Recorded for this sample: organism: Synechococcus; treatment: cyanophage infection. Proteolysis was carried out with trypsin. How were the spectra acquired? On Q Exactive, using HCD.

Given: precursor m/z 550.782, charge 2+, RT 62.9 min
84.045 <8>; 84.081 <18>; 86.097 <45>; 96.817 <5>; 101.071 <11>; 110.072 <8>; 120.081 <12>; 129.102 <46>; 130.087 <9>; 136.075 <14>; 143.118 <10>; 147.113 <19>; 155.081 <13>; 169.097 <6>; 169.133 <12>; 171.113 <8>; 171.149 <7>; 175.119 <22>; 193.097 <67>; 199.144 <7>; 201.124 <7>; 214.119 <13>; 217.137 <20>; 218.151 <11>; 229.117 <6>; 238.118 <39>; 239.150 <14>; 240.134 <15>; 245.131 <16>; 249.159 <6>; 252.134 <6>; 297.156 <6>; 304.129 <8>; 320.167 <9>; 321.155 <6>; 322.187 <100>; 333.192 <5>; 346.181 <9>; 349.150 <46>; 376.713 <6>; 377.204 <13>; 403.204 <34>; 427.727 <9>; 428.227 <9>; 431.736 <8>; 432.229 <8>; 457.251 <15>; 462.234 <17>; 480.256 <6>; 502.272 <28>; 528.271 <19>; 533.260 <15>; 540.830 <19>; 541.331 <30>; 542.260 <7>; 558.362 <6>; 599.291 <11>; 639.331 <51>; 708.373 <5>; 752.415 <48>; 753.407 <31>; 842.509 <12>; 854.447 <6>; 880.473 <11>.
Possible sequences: {"(cam)-YQLHVGGNR": "90%"}
PTMs: carbamidomethylation on the N-terminus | Elemental formula: C47H73N17O14 | Calculated monoisotopic mass: 1099.5523 Da | Matched intensity: 42% | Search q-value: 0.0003 | Residues the ladder does not order: G7-N8
Peak labels: Q-NH3 immonium 84.05 | L/I immonium 86.10 | Q immonium 101.07 | H immonium 110.07 | Y immonium 136.08 | y1 175.12 | a1 193.10 | int(VGG) 214.12 | y6(2+) 320.17 | a2 321.16 | y3 346.18 | b2 349.15 | y7(2+) 376.71 | y4 403.20 | y8-NH3(2+) 432.23 | b3 462.23 | y5 502.27 | b4 599.29 | y6 639.33 | y7 752.42 | y8 880.47